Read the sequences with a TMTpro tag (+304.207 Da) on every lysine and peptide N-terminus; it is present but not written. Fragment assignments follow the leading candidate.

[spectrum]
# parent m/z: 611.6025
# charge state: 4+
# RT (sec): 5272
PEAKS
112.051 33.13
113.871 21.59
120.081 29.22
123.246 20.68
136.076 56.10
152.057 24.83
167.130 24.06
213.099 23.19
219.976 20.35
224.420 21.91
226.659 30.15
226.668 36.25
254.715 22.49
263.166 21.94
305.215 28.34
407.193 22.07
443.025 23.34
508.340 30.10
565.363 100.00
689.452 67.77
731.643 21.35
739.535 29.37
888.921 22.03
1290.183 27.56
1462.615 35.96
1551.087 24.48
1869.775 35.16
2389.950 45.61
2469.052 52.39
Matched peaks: 136.076 imm Y, 305.215 intact tag, 407.193 internal YTAA, 508.340 y(2), 565.363 y(3), 689.452 b(4)
Call: LLGTIYTAAEEIEAVGGK
Confidence: 0.60
Measured neutral mass: 2442.381 Da

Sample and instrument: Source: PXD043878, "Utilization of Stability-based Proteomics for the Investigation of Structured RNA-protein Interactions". The sample derives from Homo sapiens. The sample: strain: LNCaP; material: nuclear lysate. Peptides were produced with trypsin as the protease. MS2 spectra: HCD, acquired on Orbitrap Exploris 480.